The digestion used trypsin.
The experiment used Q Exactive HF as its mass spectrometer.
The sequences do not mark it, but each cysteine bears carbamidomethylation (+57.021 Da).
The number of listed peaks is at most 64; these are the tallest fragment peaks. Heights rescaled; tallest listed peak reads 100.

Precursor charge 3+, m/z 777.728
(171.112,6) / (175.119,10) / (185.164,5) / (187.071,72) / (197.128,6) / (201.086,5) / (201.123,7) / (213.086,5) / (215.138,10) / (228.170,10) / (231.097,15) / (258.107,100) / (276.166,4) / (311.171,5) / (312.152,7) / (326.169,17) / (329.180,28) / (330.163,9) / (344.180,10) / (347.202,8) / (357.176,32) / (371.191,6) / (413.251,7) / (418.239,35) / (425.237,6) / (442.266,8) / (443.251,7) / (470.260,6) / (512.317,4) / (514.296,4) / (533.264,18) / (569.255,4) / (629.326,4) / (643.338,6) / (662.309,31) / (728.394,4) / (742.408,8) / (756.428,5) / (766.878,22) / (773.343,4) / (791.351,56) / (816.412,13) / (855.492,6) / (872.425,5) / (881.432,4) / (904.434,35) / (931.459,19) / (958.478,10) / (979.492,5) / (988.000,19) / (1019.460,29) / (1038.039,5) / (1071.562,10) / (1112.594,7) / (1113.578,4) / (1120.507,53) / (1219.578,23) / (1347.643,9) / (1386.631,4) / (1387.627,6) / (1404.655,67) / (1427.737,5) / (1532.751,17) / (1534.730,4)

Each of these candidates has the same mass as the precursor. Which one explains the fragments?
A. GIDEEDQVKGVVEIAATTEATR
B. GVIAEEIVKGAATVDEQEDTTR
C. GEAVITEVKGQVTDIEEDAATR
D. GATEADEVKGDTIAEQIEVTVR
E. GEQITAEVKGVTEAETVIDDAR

Option C, GEAVITEVKGQVTDIEEDAATR. Per candidate, the matched b and y ions number 4 for A, 4 for B, 24 for C, 2 for D and 4 for E.

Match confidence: 99%
Matched peaks:
y1 +R: 175.12
y2 +T: 276.17
y3 +A: 347.20
y4 +A: 418.24
y5 +D: 533.26
y6 +E: 662.31
y7 +E: 791.35
y8 +I: 904.43
y9 +D: 1019.46
y10 +T: 1120.51
y11 +V: 1219.58
y12 +Q: 1347.64
y13 +G: 1404.66
y14 +K: 1532.75
y14²⁺: 766.88
y15²⁺ +V: 816.41
y17²⁺ +TE: 931.46
y18²⁺ +I: 988.00
b2 +GE: 187.07
b3 +A: 258.11
b4 +V: 357.18
b5 +I: 470.26
b11: 1112.59
b14 +VTD: 1427.74
y7-H2O: 773.34
y13-NH3: 1387.63
y16-NH3²⁺: 872.43
y18-NH3²⁺: 979.49
a4: 329.18
a5: 442.27
int AV: 171.11
int IT-H2O: 197.13
int EA: 201.09
int VT: 201.12
int TE-H2O: 213.09
int IT: 215.14
int VK: 228.17
int TE: 231.10
int TEV-H2O: 312.15
int ITE-H2O: 326.17
int TEV: 330.16
int ITE: 344.18
int VKGQ: 413.25
int VITE: 443.25